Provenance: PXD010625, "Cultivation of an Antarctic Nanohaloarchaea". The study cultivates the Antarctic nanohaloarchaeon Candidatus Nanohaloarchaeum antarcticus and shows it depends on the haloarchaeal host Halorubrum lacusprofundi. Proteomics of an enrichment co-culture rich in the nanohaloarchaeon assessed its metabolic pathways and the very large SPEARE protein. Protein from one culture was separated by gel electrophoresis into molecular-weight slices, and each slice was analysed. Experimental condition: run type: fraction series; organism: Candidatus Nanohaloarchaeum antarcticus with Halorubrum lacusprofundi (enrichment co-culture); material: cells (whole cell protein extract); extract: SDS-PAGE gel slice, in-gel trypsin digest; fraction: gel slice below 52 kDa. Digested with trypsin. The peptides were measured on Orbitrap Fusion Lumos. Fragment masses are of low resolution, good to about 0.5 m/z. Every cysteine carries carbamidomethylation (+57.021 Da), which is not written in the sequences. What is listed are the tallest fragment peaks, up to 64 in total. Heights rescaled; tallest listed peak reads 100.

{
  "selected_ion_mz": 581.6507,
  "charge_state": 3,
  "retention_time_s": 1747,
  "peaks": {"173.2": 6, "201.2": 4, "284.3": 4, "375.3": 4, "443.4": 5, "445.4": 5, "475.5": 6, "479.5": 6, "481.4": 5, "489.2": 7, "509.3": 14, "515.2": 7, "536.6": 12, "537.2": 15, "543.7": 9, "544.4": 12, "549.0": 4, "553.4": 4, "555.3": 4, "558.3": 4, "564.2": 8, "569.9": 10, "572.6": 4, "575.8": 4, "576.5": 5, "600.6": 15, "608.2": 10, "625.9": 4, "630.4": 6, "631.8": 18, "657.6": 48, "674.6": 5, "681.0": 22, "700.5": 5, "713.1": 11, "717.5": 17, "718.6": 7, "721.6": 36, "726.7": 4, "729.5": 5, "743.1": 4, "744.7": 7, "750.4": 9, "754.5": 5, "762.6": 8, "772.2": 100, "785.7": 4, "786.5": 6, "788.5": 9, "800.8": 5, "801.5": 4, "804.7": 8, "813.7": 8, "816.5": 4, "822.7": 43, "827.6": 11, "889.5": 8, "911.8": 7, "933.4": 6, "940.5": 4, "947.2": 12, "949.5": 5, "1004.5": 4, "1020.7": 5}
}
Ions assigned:
- y3 +AER, 375.3
- y8++, 479.5
- y9++ +E, 543.7
- y10++ +I, 600.6
- y11++ +N, 657.6
- y12++ +Q, 721.6
- y13++ +T, 772.2
- y14++ +T, 822.7
- b2 +VT, 201.2
- b7, 786.5
- a2, 173.2
Leading candidate: VTTQNIEIVRVDAER (prob. 0.99)
Elemental formula: C73H127N23O26 | Monoisotopic mass: 1741.9323 Da | Share of listed intensity explained: 41% | Bond coverage: 8 of 14 | Neutral mass: 1741.930 Da | Order not fixed by the main ion series: I8-D12, A13-R15